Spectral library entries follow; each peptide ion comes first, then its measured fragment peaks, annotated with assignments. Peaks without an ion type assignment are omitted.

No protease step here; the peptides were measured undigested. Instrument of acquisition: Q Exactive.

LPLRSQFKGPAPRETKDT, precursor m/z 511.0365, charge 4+
183.150 21 a2
217.082 27 y2-H2O
226.119 9 internal GPA
235.093 19 y2
367.245 9 internal PLR
482.765 72 y17++++
507.767 19 y9++
527.270 9 y10-H2O++
536.276 46 y10++
582.336 32 internal PLRSQ
641.360 9 b17+++
643.350 100 y17+++
695.423 14 b6
727.374 19 internal PRETKD
729.406 46 internal PLRSQF
814.495 15 a7
842.488 13 b7
846.432 31 y7
917.471 10 y8
970.581 10 b8
1014.520 21 y9
1071.545 45 y10
Assignment confidence: high, 99%